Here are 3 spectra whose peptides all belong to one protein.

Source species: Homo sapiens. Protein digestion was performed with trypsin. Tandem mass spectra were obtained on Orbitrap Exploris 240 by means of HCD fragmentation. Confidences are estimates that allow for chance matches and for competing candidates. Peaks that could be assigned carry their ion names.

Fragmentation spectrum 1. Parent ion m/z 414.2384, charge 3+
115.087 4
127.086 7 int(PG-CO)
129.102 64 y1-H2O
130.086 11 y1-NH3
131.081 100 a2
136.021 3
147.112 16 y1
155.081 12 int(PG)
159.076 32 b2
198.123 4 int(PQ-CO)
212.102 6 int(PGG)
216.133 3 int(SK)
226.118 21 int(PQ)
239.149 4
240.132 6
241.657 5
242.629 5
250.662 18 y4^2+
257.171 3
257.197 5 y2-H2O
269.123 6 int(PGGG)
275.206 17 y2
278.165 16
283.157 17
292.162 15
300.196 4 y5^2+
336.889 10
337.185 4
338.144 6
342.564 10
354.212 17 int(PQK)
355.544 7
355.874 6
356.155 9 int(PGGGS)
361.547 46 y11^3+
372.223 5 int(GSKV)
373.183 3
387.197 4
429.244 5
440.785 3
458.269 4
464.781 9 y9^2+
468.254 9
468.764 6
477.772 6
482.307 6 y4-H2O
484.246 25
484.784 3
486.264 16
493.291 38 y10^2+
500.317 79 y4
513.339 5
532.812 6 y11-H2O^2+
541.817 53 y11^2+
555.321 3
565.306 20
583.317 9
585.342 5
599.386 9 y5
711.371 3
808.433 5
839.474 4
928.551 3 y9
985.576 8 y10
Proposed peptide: SAPGGGSKVPQKK
Posterior probability: 99%
Next best: none

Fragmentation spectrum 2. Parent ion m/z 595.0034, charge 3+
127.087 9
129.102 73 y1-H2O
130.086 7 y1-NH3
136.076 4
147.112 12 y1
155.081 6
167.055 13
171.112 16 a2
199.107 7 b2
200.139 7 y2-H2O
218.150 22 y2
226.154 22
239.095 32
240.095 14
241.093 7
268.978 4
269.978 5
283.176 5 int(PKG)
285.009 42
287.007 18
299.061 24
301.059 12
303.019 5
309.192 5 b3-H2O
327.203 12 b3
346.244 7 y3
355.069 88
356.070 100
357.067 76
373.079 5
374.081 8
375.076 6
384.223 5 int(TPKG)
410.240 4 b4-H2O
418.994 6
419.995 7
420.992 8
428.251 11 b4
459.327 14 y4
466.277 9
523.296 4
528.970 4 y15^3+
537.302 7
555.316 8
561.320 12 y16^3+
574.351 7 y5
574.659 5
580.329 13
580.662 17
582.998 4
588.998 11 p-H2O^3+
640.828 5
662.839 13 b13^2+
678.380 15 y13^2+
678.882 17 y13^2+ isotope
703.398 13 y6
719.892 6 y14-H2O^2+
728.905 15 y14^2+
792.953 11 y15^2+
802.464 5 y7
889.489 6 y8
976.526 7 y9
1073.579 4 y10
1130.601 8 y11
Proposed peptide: TPKTPKGPSSVEDIKAK
Posterior probability: 99%
Next best: none

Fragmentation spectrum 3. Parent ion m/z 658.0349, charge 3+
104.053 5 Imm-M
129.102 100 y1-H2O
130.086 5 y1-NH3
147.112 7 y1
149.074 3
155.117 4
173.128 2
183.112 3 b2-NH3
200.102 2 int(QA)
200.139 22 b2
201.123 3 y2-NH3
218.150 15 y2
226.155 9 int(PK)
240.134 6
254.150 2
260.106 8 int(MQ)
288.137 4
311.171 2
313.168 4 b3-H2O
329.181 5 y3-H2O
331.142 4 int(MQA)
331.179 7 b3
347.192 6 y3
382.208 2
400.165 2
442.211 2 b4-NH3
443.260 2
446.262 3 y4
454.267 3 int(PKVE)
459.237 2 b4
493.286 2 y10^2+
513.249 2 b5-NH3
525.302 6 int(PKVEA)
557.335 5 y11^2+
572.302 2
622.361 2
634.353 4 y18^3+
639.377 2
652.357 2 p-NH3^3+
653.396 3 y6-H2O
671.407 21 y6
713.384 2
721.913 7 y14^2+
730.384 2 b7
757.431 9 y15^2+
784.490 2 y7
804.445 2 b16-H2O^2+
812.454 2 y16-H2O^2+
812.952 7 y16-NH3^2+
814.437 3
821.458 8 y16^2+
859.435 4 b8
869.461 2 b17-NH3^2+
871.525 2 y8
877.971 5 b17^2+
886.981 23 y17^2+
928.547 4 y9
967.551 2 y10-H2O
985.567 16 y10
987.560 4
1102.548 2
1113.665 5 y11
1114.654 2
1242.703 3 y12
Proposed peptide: AKMQASIEKGGSLPKVEAK
Posterior probability: 99%
Next best: none

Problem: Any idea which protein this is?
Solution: Nucleophosmin (NPM1, P06748).

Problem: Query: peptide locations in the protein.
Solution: SAPGGGSKVPQKK (143-155), TPKTPKGPSSVEDIKAK (234-250), AKMQASIEKGGSLPKVEAK (249-267).

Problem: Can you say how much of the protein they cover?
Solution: Out of 294 residues, 47; that is 16%.